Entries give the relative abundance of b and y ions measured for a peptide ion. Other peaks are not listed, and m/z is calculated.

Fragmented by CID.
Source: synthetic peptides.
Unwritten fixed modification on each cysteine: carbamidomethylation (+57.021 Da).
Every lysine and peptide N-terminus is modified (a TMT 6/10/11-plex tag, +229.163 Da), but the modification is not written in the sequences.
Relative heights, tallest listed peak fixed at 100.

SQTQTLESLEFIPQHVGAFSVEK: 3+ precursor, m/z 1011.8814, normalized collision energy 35
376.276  12% = y1
445.261  5% = b2
505.318  11% = y2
546.308  5% = b3
601.840  22% = y9^2
604.387  8% = y3
665.869  2% = y10^2
674.367  19% = b4
691.419  25% = y4
714.396  81% = y11^2
770.938  11% = y12^2
775.415  17% = b5
838.487  27% = y5
844.472  11% = y13^2
888.499  24% = b6
908.993  3% = y14^2
909.524  14% = y6
965.535  8% = y15^2
966.546  100% = y7
985.015  14% = b15^2
1017.541  25% = b7
1034.549  23% = b16^2
1063.060  9% = b17^2
1065.614  38% = y8
1098.578  12% = b18^2
1104.573  12% = b8
1130.115  1% = y18^2
1172.113  6% = b19^2
1180.639  2% = y19^2
1202.673  17% = y9
1215.629  2% = b20^2
1217.657  8% = b9
1244.668  1% = y20^2
1265.163  3% = b21^2
1295.192  2% = y21^2
1329.684  10% = b22^2
1330.732  8% = y10
1346.700  25% = b10
1427.784  96% = y11
1493.769  25% = b11
1540.869  4% = y12
1606.853  63% = b12
1687.937  3% = y13
1831.964  3% = b14

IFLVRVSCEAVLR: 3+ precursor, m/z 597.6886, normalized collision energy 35
175.119  12% = y1
288.203  5% = y2
343.254  23% = b1
374.195  2% = y6^2
387.271  5% = y3
417.711  2% = y7^2
429.792  40% = b5^2
458.309  49% = y4
467.245  7% = y8^2
479.326  7% = b6^2
490.323  23% = b2
522.842  12% = b7^2
545.295  12% = y9^2
587.351  33% = y5
602.857  4% = b8^2
603.407  33% = b3
651.372  7% = y11^2
667.379  86% = b9^2
702.475  100% = b4
724.906  75% = y12^2
747.382  19% = y6
752.431  100% = b11^2
808.973  58% = b12^2
834.414  30% = y7
933.482  25% = y8

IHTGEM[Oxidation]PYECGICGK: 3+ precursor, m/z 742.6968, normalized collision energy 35
297.168  3% = y3^2
343.254  1% = b1
353.710  1% = y4^2
376.276  6% = y1
384.216  3% = b5^2
433.297  30% = y2
457.734  16% = b6^2
462.236  8% = y6^2
480.313  6% = b2
506.260  3% = b7^2
526.757  2% = y7^2
581.361  2% = b3
587.792  21% = b8^2
593.328  100% = y3
638.382  6% = b4
652.313  48% = b9^2
656.815  40% = y9^2
706.412  14% = y4
730.333  4% = y10^2
732.328  16% = b10^2
760.839  50% = b11^2
763.433  33% = y5
767.425  8% = b5
794.854  3% = y11^2
817.381  86% = b12^2
873.889  5% = y13^2
897.397  35% = b13^2
914.460  32% = b6
923.464  30% = y6
925.907  6% = b14^2
942.418  1% = y14^2
1052.507  12% = y7
1174.576  3% = b8
1303.619  5% = b9
1312.623  5% = y9
1633.755  1% = b12

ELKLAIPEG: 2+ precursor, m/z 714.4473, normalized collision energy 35
302.135  10% = y3
359.213  2% = b1
415.219  6% = y4
472.297  15% = b2
507.342  79% = b5^2
563.884  100% = b6^2
612.410  2% = b7^2
676.931  15% = b8^2
829.555  2% = b3
942.639  2% = b4
956.598  1% = y7
1013.676  11% = b5
1069.682  2% = y8
1126.760  34% = b6

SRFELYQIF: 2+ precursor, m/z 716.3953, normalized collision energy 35
279.170  2% = y2
375.211  3% = b4^2
431.753  2% = b5^2
513.284  6% = b6^2
577.314  100% = b7^2
620.372  16% = b3
633.856  41% = b8^2
749.414  3% = b4
862.498  3% = b5
1025.562  7% = b6
1153.620  16% = b7
1266.704  1% = b8

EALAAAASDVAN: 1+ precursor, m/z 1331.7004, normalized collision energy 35
430.250  9% = b2
543.334  21% = b3
614.371  32% = b4
685.408  41% = b5
756.445  47% = b6
827.482  42% = b7
914.514  17% = b8
1029.541  100% = b9
1128.610  78% = b10
1199.647  69% = b11

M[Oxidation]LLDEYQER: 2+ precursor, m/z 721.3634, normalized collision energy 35
595.283  100% = y4
724.326  100% = y5
839.353  33% = y6
847.443  67% = b5
952.437  33% = y7
1065.521  67% = y8